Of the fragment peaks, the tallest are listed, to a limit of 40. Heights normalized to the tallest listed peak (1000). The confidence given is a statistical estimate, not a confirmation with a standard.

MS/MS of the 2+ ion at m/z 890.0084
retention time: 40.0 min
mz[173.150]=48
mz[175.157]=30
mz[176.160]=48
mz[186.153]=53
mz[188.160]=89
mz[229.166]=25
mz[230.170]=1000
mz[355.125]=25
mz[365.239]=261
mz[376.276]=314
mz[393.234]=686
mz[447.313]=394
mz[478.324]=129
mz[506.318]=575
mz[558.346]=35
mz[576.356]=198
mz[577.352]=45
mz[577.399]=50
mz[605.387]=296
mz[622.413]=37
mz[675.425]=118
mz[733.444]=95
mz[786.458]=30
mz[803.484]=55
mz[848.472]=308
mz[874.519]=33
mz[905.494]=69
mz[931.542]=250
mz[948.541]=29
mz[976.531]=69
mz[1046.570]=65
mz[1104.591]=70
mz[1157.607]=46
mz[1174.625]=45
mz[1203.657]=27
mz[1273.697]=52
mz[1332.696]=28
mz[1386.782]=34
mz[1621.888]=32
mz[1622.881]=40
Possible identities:
- [+229.1629]-YLVQDGAQVEAK[+229.1629] 99%
Modifications: a TMT 6/10/11-plex tag on the N-terminus and a TMT 6/10/11-plex tag on K12
Formula: C74[13C]8H133N17[15N]2O24
Calculated monoisotopic mass: 1777.9980 Da
Matched intensity: 91%
Backbone bonds with an ion: 11 of 11
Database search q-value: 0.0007
Protein match: Ankyrin-3 (Ank3, G5E8K5)
Organism: Mus musculus
Residues the ladder does not order: none
Matched peaks: 376.276 y1, 447.313 y2, 576.356 y3, 675.425 y4, 803.484 y5, 874.519 y6, 931.542 y7, 1046.570 y8, 1174.625 y9, 1273.697 y10, 1386.782 y11, 393.234 b1, 506.318 b2, 605.387 b3, 733.444 b4, 848.472 b5, 905.494 b6, 976.531 b7, 1104.591 b8, 1203.657 b9, 1332.696 b10, 558.346 y3-H2O, 786.458 y5-NH3, 1157.607 y9-NH3, 365.239 a1, 478.324 a2, 948.541 a7, 230.170 tag ion

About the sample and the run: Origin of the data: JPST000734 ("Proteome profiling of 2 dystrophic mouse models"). Origin (species): Mus musculus. Cleaved with trypsin. Instrument used: Q Exactive. Fragmentation used: HCD.